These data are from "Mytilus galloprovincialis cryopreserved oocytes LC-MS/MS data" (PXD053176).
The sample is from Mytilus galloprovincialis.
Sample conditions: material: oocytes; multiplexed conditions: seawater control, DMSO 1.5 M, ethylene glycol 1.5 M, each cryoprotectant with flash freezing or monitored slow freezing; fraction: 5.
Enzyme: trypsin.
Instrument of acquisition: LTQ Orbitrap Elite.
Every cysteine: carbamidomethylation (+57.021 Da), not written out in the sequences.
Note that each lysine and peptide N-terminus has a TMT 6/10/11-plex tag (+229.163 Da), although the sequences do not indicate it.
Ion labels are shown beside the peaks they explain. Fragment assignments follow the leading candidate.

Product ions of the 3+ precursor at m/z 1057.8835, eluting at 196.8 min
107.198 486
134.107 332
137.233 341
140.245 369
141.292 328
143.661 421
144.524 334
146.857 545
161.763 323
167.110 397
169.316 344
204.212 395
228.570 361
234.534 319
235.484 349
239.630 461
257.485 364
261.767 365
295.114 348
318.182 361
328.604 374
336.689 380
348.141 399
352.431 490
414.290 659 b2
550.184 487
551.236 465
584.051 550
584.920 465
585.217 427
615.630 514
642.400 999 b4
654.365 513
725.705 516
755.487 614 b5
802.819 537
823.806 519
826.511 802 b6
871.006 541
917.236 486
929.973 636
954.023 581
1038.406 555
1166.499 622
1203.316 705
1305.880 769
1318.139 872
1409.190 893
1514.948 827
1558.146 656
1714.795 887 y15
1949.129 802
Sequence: ALVELATTLGQMPDQNVTDIESDNVLR
Posterior probability: 60%